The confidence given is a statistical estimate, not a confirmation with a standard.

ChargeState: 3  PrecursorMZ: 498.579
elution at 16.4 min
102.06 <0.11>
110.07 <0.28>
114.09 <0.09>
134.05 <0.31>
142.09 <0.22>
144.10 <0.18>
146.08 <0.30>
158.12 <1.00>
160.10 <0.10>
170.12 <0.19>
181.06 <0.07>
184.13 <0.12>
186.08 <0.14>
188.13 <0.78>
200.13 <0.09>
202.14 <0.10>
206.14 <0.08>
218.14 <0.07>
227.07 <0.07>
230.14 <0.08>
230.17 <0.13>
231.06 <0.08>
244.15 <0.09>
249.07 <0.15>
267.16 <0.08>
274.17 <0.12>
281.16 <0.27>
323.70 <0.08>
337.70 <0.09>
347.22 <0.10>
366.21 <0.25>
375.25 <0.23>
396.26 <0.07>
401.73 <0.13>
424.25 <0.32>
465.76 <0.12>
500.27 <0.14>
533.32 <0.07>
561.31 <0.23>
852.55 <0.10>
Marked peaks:
  134.05 y1 +D
  249.07 y2 +D
  424.25 b2 +[TMT6plex]-GH
  561.31 b3 +H
  281.16 b3(2+)
  337.70 b4(2+) +I
  366.21 b5(2+) +G
  401.73 b6(2+) +A
  465.76 b7(2+) +Q
  231.06 y2-18
  500.27 b8-18(2+)
  396.26 a2
  533.32 a3
  102.06 immonium E
  110.07 immonium H
  230.17 cleaved tag
Best candidate: [TMT6plex]-GHHIGAQSVEDD (99%)
PTMs: a TMT 6/10/11-plex tag on the N-terminus
Formula: C59[13C]4H97N18[15N]O23
Matched intensity: 38%
Bonds covered: 8 of 11
Source protein: Nebulin (Neb, A0A571BF58)
Protein's organism: Mus musculus

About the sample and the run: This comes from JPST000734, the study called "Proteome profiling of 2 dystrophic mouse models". Sample: Mus musculus. The sample: strain: C57BL/6 background; material: tibialis anterior muscle; health: mixed: healthy and Duchenne muscular dystrophy models; time: 16 weeks of age; multiplexed genotypes: wild type, mdx, mdx52 (3 mice each); fraction: IEF fraction 72. Enzyme used for proteolysis: trypsin. The peptide ions were fragmented by HCD; the mass spectrometer was Q Exactive.